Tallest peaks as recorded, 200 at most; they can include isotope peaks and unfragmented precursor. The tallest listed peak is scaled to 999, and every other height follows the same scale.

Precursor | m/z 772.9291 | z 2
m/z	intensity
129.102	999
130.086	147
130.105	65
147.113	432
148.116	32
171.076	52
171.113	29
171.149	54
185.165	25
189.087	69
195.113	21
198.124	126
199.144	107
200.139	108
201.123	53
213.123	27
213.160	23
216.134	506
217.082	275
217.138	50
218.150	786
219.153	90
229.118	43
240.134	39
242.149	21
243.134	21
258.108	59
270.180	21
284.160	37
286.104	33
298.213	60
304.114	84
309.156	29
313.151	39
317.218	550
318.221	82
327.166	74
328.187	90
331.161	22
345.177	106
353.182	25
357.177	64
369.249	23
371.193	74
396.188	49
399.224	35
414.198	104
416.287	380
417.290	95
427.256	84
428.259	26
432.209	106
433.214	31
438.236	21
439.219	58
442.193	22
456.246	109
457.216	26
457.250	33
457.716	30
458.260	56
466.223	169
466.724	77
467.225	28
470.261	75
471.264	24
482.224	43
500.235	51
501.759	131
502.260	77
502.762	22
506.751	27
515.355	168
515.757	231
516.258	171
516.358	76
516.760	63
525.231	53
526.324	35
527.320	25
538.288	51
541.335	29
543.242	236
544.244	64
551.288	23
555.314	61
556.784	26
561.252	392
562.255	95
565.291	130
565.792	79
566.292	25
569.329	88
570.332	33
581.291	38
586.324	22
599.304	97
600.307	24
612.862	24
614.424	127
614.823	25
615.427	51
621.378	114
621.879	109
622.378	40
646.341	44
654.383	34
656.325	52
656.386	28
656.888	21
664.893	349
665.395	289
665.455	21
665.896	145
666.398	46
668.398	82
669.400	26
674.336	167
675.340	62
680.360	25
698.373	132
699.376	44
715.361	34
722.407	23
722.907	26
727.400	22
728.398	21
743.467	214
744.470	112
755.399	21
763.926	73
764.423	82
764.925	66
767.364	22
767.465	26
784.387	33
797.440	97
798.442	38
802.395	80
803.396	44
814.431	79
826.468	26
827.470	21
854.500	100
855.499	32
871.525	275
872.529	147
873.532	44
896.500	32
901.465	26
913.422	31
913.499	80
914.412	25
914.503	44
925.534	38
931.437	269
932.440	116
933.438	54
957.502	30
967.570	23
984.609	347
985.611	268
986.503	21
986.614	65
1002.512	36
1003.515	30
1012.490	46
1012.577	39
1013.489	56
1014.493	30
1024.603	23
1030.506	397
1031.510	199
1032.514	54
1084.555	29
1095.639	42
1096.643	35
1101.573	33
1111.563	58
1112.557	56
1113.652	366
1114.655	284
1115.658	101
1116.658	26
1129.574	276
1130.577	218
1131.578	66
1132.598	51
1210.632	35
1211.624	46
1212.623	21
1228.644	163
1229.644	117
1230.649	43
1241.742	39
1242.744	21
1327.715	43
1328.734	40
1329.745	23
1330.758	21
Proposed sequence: TDSKELQEVVVVAK (99%)
Modifications: none
Chemical formula: C67H117N17O24
Calculated monoisotopic mass: 1543.8457 Da
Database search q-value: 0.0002
Precursor neutral mass: 1543.844 Da
Termini: one end was not made by the enzyme
Explained peaks: 147.113 y1 | 218.150 y2 | 317.218 y3 | 416.287 y4 | 515.355 y5 | 614.424 y6 | 743.467 y7 | 871.525 y8 | 984.609 y9 | 1113.652 y10 | 1241.742 y11 | 621.378 y11^2+ | 664.893 y12^2+ | 722.407 y13^2+ | 217.082 b2 | 304.114 b3 | 432.209 b4 | 561.252 b5 | 674.336 b6 | 802.395 b7 | 931.437 b8 | 466.223 b8^2+ | 1030.506 b9 | 515.757 b9^2+ | 1129.574 b10 | 565.291 b10^2+ | 1228.644 b11 | 614.823 b11^2+ | 1327.715 b12 | 129.102 y1-H2O | 130.086 y1-NH3 | 200.139 y2-H2O | 201.123 y2-NH3 | 854.500 y8-NH3 | 1095.639 y10-H2O | 612.862 y11-NH3^2+ | 656.386 y12-NH3^2+ | 286.104 b3-H2O | 414.198 b4-H2O | 543.242 b5-H2O | 656.325 b6-H2O | 784.387 b7-H2O | 913.422 b8-H2O | 914.412 b8-NH3 | 457.216 b8-H2O^2+ | 1012.490 b9-H2O | 506.751 b9-H2O^2+ | 1111.563 b10-H2O | 1210.632 b11-H2O | 1211.624 b11-NH3 | 189.087 a2 | 646.341 a6 | 1002.512 a9 | 1101.573 a10 | 763.926 precursor-H2O^2+ | 764.423 precursor-NH3^2+ | 171.113 internal VA | 171.149 internal VV-CO | 198.124 internal SK-H2O | 199.144 internal VV | 216.134 internal SK | 229.118 internal EV | 242.149 internal LQ | 243.134 internal EL | 258.108 internal QE | 270.180 internal VVA | 298.213 internal VVV | 313.151 internal DSK-H2O | 327.166 internal SKE-H2O | 328.187 internal EVV | 331.161 internal DSK | 345.177 internal SKE | 353.182 internal ELQ-H2O | 357.177 internal QEV | 369.249 internal VVVA | 371.193 internal ELQ | 427.256 internal EVVV | 456.246 internal QEVV | 458.260 internal SKEL | 470.261 internal LQEV | 500.235 internal ELQE | 130.105 y1-H2O iso1 | 148.116 y1 iso1 | 217.138 internal SK iso1 | 219.153 y2 iso1 | 318.221 y3 iso1 | 417.290 y4 iso1 | 428.259 internal EVVV iso1 | 433.214 b4 iso1 | 457.250 internal QEVV iso1 | 466.724 b8^2+ iso1 | 467.225 b8^2+ iso2 | 471.264 internal LQEV iso1 | 516.258 b9^2+ iso1 | 516.358 y5 iso1 | 516.760 b9^2+ iso2 | 544.244 b5-H2O iso1 | 562.255 b5 iso1 | 565.792 b10^2+ iso1 | 566.292 b10^2+ iso2 | 615.427 y6 iso1 | 621.879 y11^2+ iso1 | 622.378 y11^2+ iso2 | 656.888 y12-NH3^2+ iso1 | 665.395 y12^2+ iso1 | 665.896 y12^2+ iso2 | 666.398 y12^2+ iso3 | 675.340 b6 iso1 | 722.907 y13^2+ iso1 | 744.470 y7 iso1 | 764.925 precursor-NH3^2+ iso1 | 803.396 b7 iso1 | 855.499 y8-NH3 iso1 | 872.529 y8 iso1 | 873.532 y8 iso2 | 932.440 b8 iso1 | 933.438 b8 iso2 | 985.611 y9 iso1 | 986.614 y9 iso2 | 1003.515 a9 iso1 | 1013.489 b9-H2O iso1 | 1014.493 b9-H2O iso2 | 1031.510 b9 iso1 | 1032.514 b9 iso2 | 1096.643 y10-H2O iso1 | 1112.557 b10-H2O iso1 | 1114.655 y10 iso1 | 1115.658 y10 iso2 | 1116.658 y10 iso3 | 1130.577 b10 iso1 | 1131.578 b10 iso2 | 1212.623 b11-NH3 iso1 | 1229.644 b11 iso1 | 1230.649 b11 iso2 | 1242.744 y11 iso1

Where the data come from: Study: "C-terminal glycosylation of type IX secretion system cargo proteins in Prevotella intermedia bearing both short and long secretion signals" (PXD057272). The sample was taken from Prevotella intermedia ATCC 25611 = DSM 20706. Sample conditions: strain: ATCC 25611; medium: brain-heart infusion and tryptic soy broth with hemin, vitamin K and cysteine; time: 24 h growth. Protein digestion was performed with trypsin. Run on Orbitrap Fusion Lumos.